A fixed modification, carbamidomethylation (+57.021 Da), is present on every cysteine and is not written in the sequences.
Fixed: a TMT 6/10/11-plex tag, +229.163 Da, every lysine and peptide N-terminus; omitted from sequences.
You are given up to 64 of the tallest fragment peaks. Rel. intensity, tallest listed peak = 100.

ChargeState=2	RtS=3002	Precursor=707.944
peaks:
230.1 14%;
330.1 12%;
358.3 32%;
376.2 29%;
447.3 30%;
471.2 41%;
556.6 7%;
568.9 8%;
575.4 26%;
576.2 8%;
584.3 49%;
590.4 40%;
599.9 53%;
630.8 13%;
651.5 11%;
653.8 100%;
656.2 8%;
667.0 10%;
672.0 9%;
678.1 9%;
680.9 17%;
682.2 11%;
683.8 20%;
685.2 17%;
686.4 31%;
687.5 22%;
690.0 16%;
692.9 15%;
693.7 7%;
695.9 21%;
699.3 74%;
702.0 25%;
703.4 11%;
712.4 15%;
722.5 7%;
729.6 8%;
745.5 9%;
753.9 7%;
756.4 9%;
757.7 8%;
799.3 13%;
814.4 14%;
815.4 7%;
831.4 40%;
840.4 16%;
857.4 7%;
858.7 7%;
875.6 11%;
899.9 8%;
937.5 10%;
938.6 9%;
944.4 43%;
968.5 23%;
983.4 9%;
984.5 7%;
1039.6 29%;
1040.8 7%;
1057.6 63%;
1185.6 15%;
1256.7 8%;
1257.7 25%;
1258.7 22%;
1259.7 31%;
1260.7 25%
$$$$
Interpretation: QLLQQQAK (confidence 99%)
Elemental formula: C57[13C]8H113N15[15N]2O17
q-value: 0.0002
From protein: Nesprin-1 (SYNE1, Q8NF91)
Residues: 1414-1421
Organism: Homo sapiens
Precursor neutral mass: 1413.873 Da
Order taken from the database: none
Explained peaks: {"330.1": "a1", "358.3": "b1 or y1-H2O", "376.2": "y1", "447.3": "y2", "471.2": "b2", "575.4": "y3", "576.2": "y3+i", "584.3": "b3", "686.4": "y4-NH3", "699.3": "precursor-H2O(2+)", "703.4": "y4", "712.4": "b4", "814.4": "y5-NH3", "815.4": "y5-NH3+i", "831.4": "y5", "840.4": "b5", "944.4": "y6", "968.5": "b6", "1039.6": "b7", "1040.8": "b7+i", "1057.6": "y7"}

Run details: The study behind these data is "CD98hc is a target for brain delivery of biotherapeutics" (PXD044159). The sample was prepared from Homo sapiens. The protease used was trypsin. Acquisition details: instrument Orbitrap Fusion, fragmentation CID. Low-resolution MS/MS; allow 0.5 m/z on fragment masses.